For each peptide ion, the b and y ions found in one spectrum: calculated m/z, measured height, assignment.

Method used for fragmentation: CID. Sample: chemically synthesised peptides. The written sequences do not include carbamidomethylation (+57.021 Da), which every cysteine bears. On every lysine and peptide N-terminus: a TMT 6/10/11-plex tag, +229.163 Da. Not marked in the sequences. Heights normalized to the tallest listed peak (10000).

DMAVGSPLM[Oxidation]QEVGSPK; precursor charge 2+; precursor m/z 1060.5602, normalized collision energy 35
m=345.197 h=3333 = b1;
m=376.276 h=3333 = y1;
m=473.328 h=10000 = y2;
m=476.238 h=3333 = b2;
m=547.275 h=7500 = b3;
m=560.361 h=1666 = y3;
m=617.382 h=5835 = y4;
m=646.343 h=9165 = b4;
m=703.365 h=4167 = b5;
m=716.450 h=4167 = y5;
m=790.397 h=10000 = b6;
m=845.493 h=2500 = y6;
m=887.449 h=1666 = b7;
m=888.465 h=1666 = y15²⁺;
m=973.552 h=3333 = y7;
m=1000.534 h=3333 = b8;
m=1120.587 h=833 = y8;
m=1147.569 h=833 = b9;
m=1275.627 h=833 = b10;
m=1330.724 h=6665 = y10;
m=1404.670 h=2500 = b11;
m=1417.756 h=1666 = y11;
m=1474.777 h=5835 = y12;
m=1503.739 h=3333 = b12;
m=1560.760 h=833 = b13;
m=1573.846 h=1666 = y13;
m=1647.792 h=2500 = b14;
m=1775.923 h=1666 = y15

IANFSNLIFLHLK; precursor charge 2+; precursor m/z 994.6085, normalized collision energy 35
m=343.254 h=2300 = b1;
m=376.276 h=7798 = y1;
m=414.291 h=2300 = b2;
m=489.360 h=7900 = y2;
m=500.331 h=600 = y6²⁺;
m=528.334 h=3201 = b3;
m=556.873 h=300 = y7²⁺;
m=613.895 h=200 = y8²⁺;
m=626.419 h=8198 = y3;
m=657.411 h=200 = y9²⁺;
m=675.403 h=2900 = b4;
m=730.945 h=500 = y10²⁺;
m=739.503 h=5098 = y4;
m=750.432 h=1801 = b11²⁺;
m=762.435 h=2900 = b5;
m=787.966 h=600 = y11²⁺;
m=806.974 h=1600 = b12²⁺;
m=823.485 h=1200 = y12²⁺;
m=876.478 h=6802 = b6;
m=886.571 h=10000 = y5;
m=999.655 h=2000 = y6;
m=1102.646 h=9102 = b8;
m=1112.739 h=2400 = y7;
m=1226.782 h=2600 = y8;
m=1249.714 h=6201 = b9;
m=1313.814 h=4099 = y9;
m=1362.798 h=7300 = b10;
m=1460.883 h=2400 = y10;
m=1499.857 h=5000 = b11;
m=1574.926 h=1899 = y11;
m=1612.941 h=3501 = b12;
m=1645.963 h=3799 = y12

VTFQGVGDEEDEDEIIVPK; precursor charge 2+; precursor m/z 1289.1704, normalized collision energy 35
m=376.276 h=600 = y1;
m=430.286 h=300 = b2;
m=473.328 h=10000 = y2;
m=572.397 h=2200 = y3;
m=577.355 h=500 = b3;
m=685.481 h=1000 = y4;
m=705.413 h=1400 = b4;
m=762.435 h=900 = b5;
m=798.565 h=400 = y5;
m=861.503 h=2200 = b6;
m=918.525 h=300 = b7;
m=927.608 h=1500 = y6;
m=1033.552 h=3000 = b8;
m=1042.635 h=300 = y7;
m=1162.594 h=900 = b9;
m=1171.677 h=1300 = y8;
m=1291.637 h=200 = b10;
m=1406.664 h=2200 = b11;
m=1415.747 h=400 = y10;
m=1535.706 h=800 = b12;
m=1544.789 h=1200 = y11;
m=1650.733 h=2300 = b13;
m=1659.816 h=200 = y12;
m=1716.838 h=800 = y13;
m=1779.776 h=1000 = b14;
m=1815.906 h=100 = y14;
m=1872.928 h=600 = y15;
m=1892.860 h=1600 = b15

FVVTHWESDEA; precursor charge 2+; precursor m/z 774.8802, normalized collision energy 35
m=377.239 h=700 = b1;
m=407.245 h=2200 = b5²⁺;
m=421.157 h=200 = y4;
m=476.307 h=1100 = b2;
m=500.284 h=2400 = b6²⁺;
m=550.199 h=200 = y5;
m=564.806 h=6401 = b7²⁺;
m=575.375 h=2200 = b3;
m=586.765 h=300 = y10²⁺;
m=608.322 h=1899 = b8²⁺;
m=665.835 h=9902 = b9²⁺;
m=676.423 h=3701 = b4;
m=730.356 h=10000 = b10²⁺;
m=736.278 h=1600 = y6;
m=813.482 h=5400 = b5;
m=873.337 h=900 = y7;
m=974.385 h=800 = y8;
m=999.561 h=1801 = b6;
m=1073.453 h=300 = y9;
m=1128.604 h=600 = b7;
m=1172.522 h=200 = y10

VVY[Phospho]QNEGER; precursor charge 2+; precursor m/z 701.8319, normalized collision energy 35
m=245.616 h=100 = y4²⁺;
m=302.638 h=500 = y5²⁺;
m=304.162 h=1300 = y2;
m=329.239 h=7202 = b1;
m=361.183 h=6899 = y3;
m=366.667 h=200 = y6²⁺;
m=428.307 h=4299 = b2;
m=488.182 h=300 = y7²⁺;
m=490.226 h=2200 = y4;
m=537.716 h=600 = y8²⁺;
m=604.269 h=4800 = y5;
m=671.337 h=4900 = b3;
m=732.327 h=1000 = y6;
m=799.395 h=2800 = b4;
m=913.438 h=3999 = b5;
m=975.357 h=3401 = y7;
m=1042.481 h=10000 = b6;
m=1074.425 h=9399 = y8;
m=1099.502 h=1899 = b7;
m=1228.545 h=7700 = b8

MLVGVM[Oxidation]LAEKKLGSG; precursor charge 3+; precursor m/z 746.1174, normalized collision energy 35
m=524.350 h=3333 = y6²⁺;
m=690.435 h=3333 = y5;
m=938.571 h=3333 = y14²⁺;
m=1009.130 h=10000 = b12²⁺

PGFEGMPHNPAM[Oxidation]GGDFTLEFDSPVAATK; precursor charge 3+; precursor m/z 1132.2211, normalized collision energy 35
m=376.276 h=1300 = y1;
m=384.244 h=200 = b2;
m=477.323 h=1500 = y2;
m=531.313 h=700 = b3;
m=541.768 h=800 = b8²⁺;
m=548.361 h=1600 = y3;
m=598.790 h=1200 = b9²⁺;
m=619.398 h=2400 = y4;
m=647.348 h=900 = y10²⁺;
m=660.355 h=1899 = b4;
m=682.835 h=1700 = b11²⁺;
m=703.890 h=200 = y11²⁺;
m=717.377 h=1899 = b5;
m=718.466 h=1100 = y5;
m=754.414 h=300 = y12²⁺;
m=756.352 h=1600 = b12²⁺;
m=784.863 h=500 = b13²⁺;
m=813.374 h=1000 = b14²⁺;
m=815.519 h=7402 = y6;
m=827.948 h=300 = y13²⁺;
m=848.417 h=7300 = b6;
m=870.887 h=5801 = b15²⁺;
m=885.462 h=300 = y14²⁺;
m=902.551 h=10000 = y7;
m=913.972 h=400 = y15²⁺;
m=942.483 h=600 = y16²⁺;
m=944.421 h=2500 = b16²⁺;
m=945.470 h=1100 = b7;
m=994.945 h=1100 = b17²⁺;
m=1016.001 h=600 = y17²⁺;
m=1017.578 h=5098 = y8;
m=1051.519 h=2400 = y18²⁺;
m=1082.529 h=4700 = b8;
m=1100.046 h=7202 = y19²⁺;
m=1116.009 h=2300 = b19²⁺;
m=1157.067 h=400 = y20²⁺;
m=1164.646 h=5400 = y9;
m=1189.543 h=2700 = b20²⁺;
m=1196.572 h=9600 = b9;
m=1225.597 h=500 = y21²⁺;
m=1247.056 h=9102 = b21²⁺;
m=1274.123 h=1400 = y22²⁺;
m=1290.572 h=3401 = b22²⁺;
m=1293.625 h=4900 = b10;
m=1339.099 h=300 = b23²⁺;
m=1339.643 h=500 = y23²⁺;
m=1364.662 h=900 = b11;
m=1368.154 h=1000 = y24²⁺;
m=1388.633 h=1899 = b24²⁺;
m=1406.773 h=2600 = y11;
m=1424.151 h=900 = b25²⁺;
m=1432.675 h=300 = y25²⁺;
m=1459.670 h=1000 = b26²⁺;
m=1507.821 h=1600 = y12;
m=1510.194 h=600 = b27²⁺;
m=1511.697 h=500 = b12;
m=1568.719 h=200 = b13;
m=1625.740 h=100 = b14;
m=1654.889 h=1400 = y13;
m=1740.767 h=300 = b15;
m=1769.916 h=300 = y14;
m=1826.937 h=300 = y15;
m=1883.959 h=700 = y16;
m=1887.836 h=300 = b16

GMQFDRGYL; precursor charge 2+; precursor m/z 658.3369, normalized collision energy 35
m=287.192 h=600 = b1;
m=295.165 h=400 = y2;
m=312.161 h=200 = y5²⁺;
m=385.695 h=100 = y6²⁺;
m=418.232 h=1100 = b2;
m=482.747 h=5000 = b6²⁺;
m=508.288 h=7300 = y4;
m=511.258 h=1100 = b7²⁺;
m=515.245 h=100 = y8²⁺;
m=546.291 h=2600 = b3;
m=592.790 h=3501 = b8²⁺;
m=623.315 h=500 = y5;
m=693.359 h=1500 = b4;
m=770.383 h=800 = y6;
m=808.386 h=10000 = b5;
m=898.442 h=700 = y7;
m=1029.482 h=600 = y8

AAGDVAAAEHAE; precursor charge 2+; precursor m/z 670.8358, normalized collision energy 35
m=301.207 h=300 = b1;
m=356.156 h=1200 = y3;
m=372.244 h=200 = b2;
m=429.266 h=400 = b3;
m=456.707 h=100 = y9²⁺;
m=485.199 h=600 = y4;
m=520.736 h=200 = y11²⁺;
m=544.293 h=1899 = b4;
m=556.236 h=700 = y5;
m=561.791 h=10000 = b10²⁺;
m=597.309 h=9302 = b11²⁺;
m=627.273 h=1200 = y6;
m=643.361 h=1200 = b5;
m=698.310 h=200 = y7;
m=714.398 h=1100 = b6;
m=785.435 h=1300 = b7;
m=797.379 h=1600 = y8;
m=856.473 h=1899 = b8;
m=969.427 h=200 = y10;
m=985.515 h=5400 = b9;
m=1040.464 h=200 = y11

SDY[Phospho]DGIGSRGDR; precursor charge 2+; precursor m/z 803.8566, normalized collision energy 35
m=317.202 h=500 = b1;
m=347.167 h=800 = y3;
m=409.217 h=200 = y8²⁺;
m=432.229 h=5498 = b2;
m=588.246 h=200 = y10²⁺;
m=590.300 h=100 = y5;
m=630.777 h=400 = b9²⁺;
m=645.759 h=100 = y11²⁺;
m=647.322 h=400 = y6;
m=659.287 h=300 = b10²⁺;
m=675.259 h=500 = b3;
m=716.801 h=2400 = b11²⁺;
m=760.406 h=400 = y7;
m=790.286 h=10000 = b4;
m=817.427 h=5898 = y8;
m=847.307 h=400 = b5;
m=932.454 h=400 = y9;
m=960.391 h=900 = b6;
m=1017.413 h=600 = b7;
m=1175.484 h=2800 = y10;
m=1260.546 h=300 = b9;
m=1290.511 h=200 = y11;
m=1317.567 h=500 = b10;
m=1432.594 h=5698 = b11

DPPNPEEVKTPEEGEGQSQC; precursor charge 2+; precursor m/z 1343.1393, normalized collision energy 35
m=653.346 h=700 = b4;
m=765.283 h=300 = y7;
m=783.432 h=100 = b10²⁺;
m=879.441 h=400 = b6;
m=894.326 h=200 = y8;
m=896.480 h=200 = b12²⁺;
m=961.001 h=600 = b13²⁺;
m=989.512 h=200 = b14²⁺;
m=1008.484 h=1000 = b7;
m=1016.970 h=100 = y16²⁺;
m=1023.368 h=100 = y9;
m=1054.033 h=1200 = b15²⁺;
m=1073.992 h=200 = y17²⁺;
m=1082.544 h=700 = b16²⁺;
m=1107.552 h=600 = b8;
m=1120.421 h=2600 = y10;
m=1122.518 h=200 = y18²⁺;
m=1146.573 h=900 = b17²⁺;
m=1171.044 h=10000 = y19²⁺;
m=1190.089 h=200 = b18²⁺;
m=1221.469 h=1700 = y11;
m=1254.119 h=1400 = b19²⁺;
m=1464.810 h=900 = b9;
m=1565.858 h=1000 = b10;
m=1578.727 h=900 = y12;
m=1677.795 h=700 = y13;
m=1791.953 h=200 = b12;
m=1806.838 h=300 = y14;
m=1920.995 h=300 = b13